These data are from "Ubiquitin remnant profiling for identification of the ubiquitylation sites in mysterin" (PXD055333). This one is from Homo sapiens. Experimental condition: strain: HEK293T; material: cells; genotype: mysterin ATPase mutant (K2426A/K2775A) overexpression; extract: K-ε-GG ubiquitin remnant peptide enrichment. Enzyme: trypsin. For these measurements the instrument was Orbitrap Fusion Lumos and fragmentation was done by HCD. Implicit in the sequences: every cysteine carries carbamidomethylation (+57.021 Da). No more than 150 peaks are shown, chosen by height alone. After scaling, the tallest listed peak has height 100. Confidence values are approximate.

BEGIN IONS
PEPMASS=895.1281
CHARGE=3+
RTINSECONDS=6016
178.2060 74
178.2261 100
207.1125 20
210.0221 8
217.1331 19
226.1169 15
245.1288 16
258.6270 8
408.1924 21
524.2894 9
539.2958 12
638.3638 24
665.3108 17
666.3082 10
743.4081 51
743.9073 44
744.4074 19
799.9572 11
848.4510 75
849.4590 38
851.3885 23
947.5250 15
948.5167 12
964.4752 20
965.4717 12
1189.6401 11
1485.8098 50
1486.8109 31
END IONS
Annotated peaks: 848.4510 -> y7, 947.5250 -> y8, 1189.6401 -> y9, 1485.8098 -> y12, 743.4081 -> y12++, 799.9572 -> y13++, 207.1125 -> a2, 408.1924 -> YPF internal, 539.2958 -> PQAK[GG] internal, 638.3638 -> PQAK[GG]V internal, 665.3108 -> PFYWA internal, 851.3885 -> PFYWAW internal, 666.3082 -> PFYWA internal isotope, 743.9073 -> y12++ isotope, 744.4074 -> y12++ 2nd isotope, 849.4590 -> y7 isotope, 1486.8109 -> y12 isotope
Proposed peptides:
1) AYPFYWAWLPQAK[GG]VPFSQEIK 0.90
Chemical formula: C133H183N29O31
Intensity explained: 62%
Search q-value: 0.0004
Taxon: Homo sapiens